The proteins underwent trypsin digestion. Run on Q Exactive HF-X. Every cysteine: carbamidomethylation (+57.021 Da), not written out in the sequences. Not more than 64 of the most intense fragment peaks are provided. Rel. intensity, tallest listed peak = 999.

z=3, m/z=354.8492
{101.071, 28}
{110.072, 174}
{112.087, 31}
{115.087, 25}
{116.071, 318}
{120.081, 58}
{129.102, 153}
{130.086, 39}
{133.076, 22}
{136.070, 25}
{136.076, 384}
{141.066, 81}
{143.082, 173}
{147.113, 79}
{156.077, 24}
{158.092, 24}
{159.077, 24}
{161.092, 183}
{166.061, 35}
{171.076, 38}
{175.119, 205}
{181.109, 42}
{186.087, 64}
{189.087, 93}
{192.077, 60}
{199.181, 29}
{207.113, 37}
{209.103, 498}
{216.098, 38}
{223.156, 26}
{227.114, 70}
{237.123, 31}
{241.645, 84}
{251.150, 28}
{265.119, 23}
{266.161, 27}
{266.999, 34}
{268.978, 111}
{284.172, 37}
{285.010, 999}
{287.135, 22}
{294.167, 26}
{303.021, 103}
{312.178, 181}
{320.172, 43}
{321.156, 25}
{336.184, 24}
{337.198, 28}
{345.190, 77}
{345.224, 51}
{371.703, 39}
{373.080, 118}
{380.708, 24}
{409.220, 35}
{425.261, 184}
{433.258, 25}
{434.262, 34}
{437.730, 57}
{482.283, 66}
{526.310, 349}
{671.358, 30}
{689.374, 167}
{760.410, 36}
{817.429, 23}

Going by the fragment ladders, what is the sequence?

At charge 3+, a precursor m/z of 354.8492 gives a neutral mass of 1061.526 Da.

For the y series, read from the C-terminus and start from water plus a proton (19.018):
y1 175.119: +156.101 = R
y2 312.178: +137.059 = H
y3 425.261: +113.083 = L/I
y4 526.310: +101.049 = T
y5 689.374: +163.064 = Y
y6 760.410: +71.036 = A
y7 817.429: +57.019 = G
From the last y ion to the whole peptide (MH+): 245.10 = residues left unassigned

Reading, N- to C-terminus: [gap 245.10]GAYTLHR (unresolved stretches are given as masses). Mass does not tell L from I, so L stands for either.

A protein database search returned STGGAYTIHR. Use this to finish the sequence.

STG accounts for the 245.10 gap (calc. 245.101).
The peptide's calculated mass is 1061.525 Da.

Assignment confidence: 99%
Fragment annotation: 110.072: imm H, 112.087: imm R-NH3, 136.076: imm Y, 158.092: y1-NH3+, 161.092: a2+, 171.076: b2-H2O+, 175.119: y1+, 186.087: int(GGA), 189.087: b2+, 216.098: int(TGG), 287.135: int(TGGA), 294.167: y2-H2O+, 312.178: y2+, 336.184: y5-H2O++, 345.190: y5++, 371.703: y6-H2O++, 380.708: y6++, 409.220: y7++, 425.261: y3+, 437.730: y8++, 526.310: y4+, 671.358: y5-H2O+, 689.374: y5+, 760.410: y6+, 817.429: y7+